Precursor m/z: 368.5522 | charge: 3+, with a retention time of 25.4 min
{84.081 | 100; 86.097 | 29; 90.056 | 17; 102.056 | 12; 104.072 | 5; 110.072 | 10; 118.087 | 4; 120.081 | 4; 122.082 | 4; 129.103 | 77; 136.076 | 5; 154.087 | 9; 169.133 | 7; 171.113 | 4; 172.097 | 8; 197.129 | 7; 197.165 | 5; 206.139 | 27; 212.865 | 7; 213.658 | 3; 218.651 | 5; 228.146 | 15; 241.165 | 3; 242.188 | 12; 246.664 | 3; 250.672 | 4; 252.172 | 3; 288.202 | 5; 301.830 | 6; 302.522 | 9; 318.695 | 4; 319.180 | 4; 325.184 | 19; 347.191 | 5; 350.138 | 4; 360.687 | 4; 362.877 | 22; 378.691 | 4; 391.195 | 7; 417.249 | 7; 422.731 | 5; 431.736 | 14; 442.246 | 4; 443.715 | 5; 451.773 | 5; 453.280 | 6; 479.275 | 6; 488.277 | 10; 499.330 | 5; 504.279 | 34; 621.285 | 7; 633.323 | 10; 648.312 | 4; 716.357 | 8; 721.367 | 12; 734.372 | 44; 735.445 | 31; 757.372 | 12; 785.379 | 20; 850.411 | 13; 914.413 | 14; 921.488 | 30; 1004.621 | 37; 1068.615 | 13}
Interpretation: KLKTESERL
Confidence: almost certain
Calculated monoisotopic mass: 1102.6346 Da | Precursor mass error: +0.1 ppm | Intensity explained: 38% | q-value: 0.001 | Source protein: Vesicle transport protein USE1 (USE1, Q9NZ43) | Protein positions: 214-222 | Species: Homo sapiens | Precursor neutral mass: 1102.635 Da | Residues whose order the peaks leave open: R8-L9
Peak identities:
{84.081 | 100 (imm. K-NH3); 86.097 | 29 (imm. L/I); 90.056 | 17 (n/a); 102.056 | 12 (imm. E); 104.072 | 5 (n/a); 110.072 | 10 (n/a); 118.087 | 4 (n/a); 120.081 | 4 (n/a); 122.082 | 4 (n/a); 129.103 | 77 (n/a); 136.076 | 5 (n/a); 154.087 | 9 (n/a); 169.133 | 7 (n/a); 171.113 | 4 (n/a); 172.097 | 8 (n/a); 197.129 | 7 (n/a); 197.165 | 5 (n/a); 206.139 | 27 (n/a); 212.865 | 7 (n/a); 213.658 | 3 (n/a); 218.651 | 5 (n/a); 228.146 | 15 (n/a); 241.165 | 3 (n/a); 242.188 | 12 (b2); 246.664 | 3 (n/a); 250.672 | 4 (n/a); 252.172 | 3 (n/a); 288.202 | 5 (y2); 301.830 | 6 (n/a); 302.522 | 9 (n/a); 318.695 | 4 (n/a); 319.180 | 4 (n/a); 325.184 | 19 (n/a); 347.191 | 5 (n/a); 350.138 | 4 (n/a); 360.687 | 4 (n/a); 362.877 | 22 (parent-NH3+++); 378.691 | 4 (n/a); 391.195 | 7 (n/a); 417.249 | 7 (y3); 422.731 | 5 (y7-H2O++); 431.736 | 14 (y7++); 442.246 | 4 (n/a); 443.715 | 5 (n/a); 451.773 | 5 (n/a); 453.280 | 6 (n/a); 479.275 | 6 (y8-H2O++); 488.277 | 10 (y8++); 499.330 | 5 (n/a); 504.279 | 34 (y4); 621.285 | 7 (n/a); 633.323 | 10 (y5); 648.312 | 4 (n/a); 716.357 | 8 (y6-H2O); 721.367 | 12 (n/a); 734.372 | 44 (y6); 735.445 | 31 (n/a); 757.372 | 12 (n/a); 785.379 | 20 (n/a); 850.411 | 13 (n/a); 914.413 | 14 (n/a); 921.488 | 30 (n/a); 1004.621 | 37 (n/a); 1068.615 | 13 (n/a)}

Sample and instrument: The sample was prepared from Homo sapiens. Sample conditions: extract: MHC class I immunoprecipitated peptides. Protease digestion: not performed. Instrument used: orbitrap.